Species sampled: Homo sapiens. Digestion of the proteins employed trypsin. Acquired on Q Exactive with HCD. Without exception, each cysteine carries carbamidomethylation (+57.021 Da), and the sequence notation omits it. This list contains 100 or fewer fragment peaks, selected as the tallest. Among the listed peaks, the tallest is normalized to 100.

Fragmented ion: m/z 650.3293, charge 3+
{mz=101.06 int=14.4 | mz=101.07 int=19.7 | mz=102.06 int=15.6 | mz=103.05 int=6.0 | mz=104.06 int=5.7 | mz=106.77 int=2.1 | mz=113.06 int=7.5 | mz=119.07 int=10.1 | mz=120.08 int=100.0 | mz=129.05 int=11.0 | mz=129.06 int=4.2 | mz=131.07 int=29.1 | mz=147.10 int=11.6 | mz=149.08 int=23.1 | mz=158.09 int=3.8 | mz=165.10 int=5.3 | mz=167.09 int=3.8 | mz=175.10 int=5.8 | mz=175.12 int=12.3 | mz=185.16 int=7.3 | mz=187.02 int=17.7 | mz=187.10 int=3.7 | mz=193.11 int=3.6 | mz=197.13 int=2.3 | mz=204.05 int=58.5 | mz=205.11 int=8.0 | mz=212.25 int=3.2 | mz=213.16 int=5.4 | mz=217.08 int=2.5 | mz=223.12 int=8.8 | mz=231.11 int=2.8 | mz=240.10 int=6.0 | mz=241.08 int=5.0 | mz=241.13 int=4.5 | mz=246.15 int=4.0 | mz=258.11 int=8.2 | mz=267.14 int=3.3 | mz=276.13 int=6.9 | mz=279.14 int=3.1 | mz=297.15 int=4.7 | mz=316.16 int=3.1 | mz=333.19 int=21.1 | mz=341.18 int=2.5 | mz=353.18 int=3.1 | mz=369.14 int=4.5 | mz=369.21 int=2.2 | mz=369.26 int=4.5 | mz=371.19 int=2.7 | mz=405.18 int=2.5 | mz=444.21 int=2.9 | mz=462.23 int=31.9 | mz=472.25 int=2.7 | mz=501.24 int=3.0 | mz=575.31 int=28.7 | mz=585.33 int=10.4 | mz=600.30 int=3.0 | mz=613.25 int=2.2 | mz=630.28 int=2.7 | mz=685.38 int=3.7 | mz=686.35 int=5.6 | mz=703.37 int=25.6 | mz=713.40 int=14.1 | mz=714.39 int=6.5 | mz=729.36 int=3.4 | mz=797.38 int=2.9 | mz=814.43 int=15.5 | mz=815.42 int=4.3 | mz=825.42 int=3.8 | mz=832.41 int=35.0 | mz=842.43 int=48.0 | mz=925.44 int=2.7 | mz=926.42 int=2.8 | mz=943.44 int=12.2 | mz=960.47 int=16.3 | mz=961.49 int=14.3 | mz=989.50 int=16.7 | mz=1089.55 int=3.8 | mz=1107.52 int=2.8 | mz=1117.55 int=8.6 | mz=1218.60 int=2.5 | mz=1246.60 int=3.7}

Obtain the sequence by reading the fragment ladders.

In neutral form, the 3+ precursor at m/z 650.3293 has a mass of 1947.966 Da.

y series read C-terminus first; origin at water plus a proton (19.018):
y1 175.12: +156.10 = R
y2 246.15: +71.03 = A
y3 333.19: +87.04 = S
y4 462.23: +129.04 = E
y5 575.31: +113.08 = L/I
y6 703.37: +128.06 = Q
y7 832.41: +129.04 = E
y8 960.47: +128.06 = Q
Difference between MH+ and the last y ion: 988.50 = residues not identified by this step

With a proton (1.007) as the starting point, the b ladder from the N-terminus reads:
b2 213.16: +212.15 = perhaps L/I + V (order unknown)
b3 369.26: +156.10 = R
b5 585.33: +216.07 = perhaps D + T, or E + S (order unknown)
b6 713.40: +128.07 = Q
b7 842.43: +129.03 = E
b8 989.50: +147.07 = F
b9 1117.55: +128.05 = Q
b10 1246.60: +129.05 = E

The steps fix <gap 212.15>R<gap 216.07>QEFQEQLESAR, where a mass stands for residues that they leave open. Mass does not tell L from I, so L stands for either.

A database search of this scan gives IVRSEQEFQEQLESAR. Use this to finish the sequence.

IV weighs 212.152, for the gap of 212.15.
SE weighs 216.075, for the gap of 216.07.
Its calculated mass is 1947.965 Da, and the precursor gives 1947.966.

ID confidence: 0.99
Assigned peaks: immonium Q = 101.07; immonium E = 102.06; immonium F = 120.08; y(1)-NH3 = 158.09; y(1) = 175.12; a(2) = 185.16; b(2) = 213.16; internal SE = 217.08; internal EQ-H2O = 240.10; y(2) = 246.15; internal EQ = 258.11; internal FQ = 276.13; y(3) = 333.19; internal EQL-H2O = 353.18; b(3) = 369.26; internal EQL = 371.19; internal QEF = 405.18; y(4)-H2O = 444.21; y(4) = 462.23; internal VRSE = 472.25; y(5) = 575.31; b(5) = 585.33; y(6)-NH3 = 686.35; y(6) = 703.37; b(6) = 713.40; y(7) = 832.41; b(7) = 842.43; y(8)-NH3 = 943.44; y(8) = 960.47; b(8) = 989.50; b(9) = 1117.55; a(10) = 1218.60; b(10) = 1246.60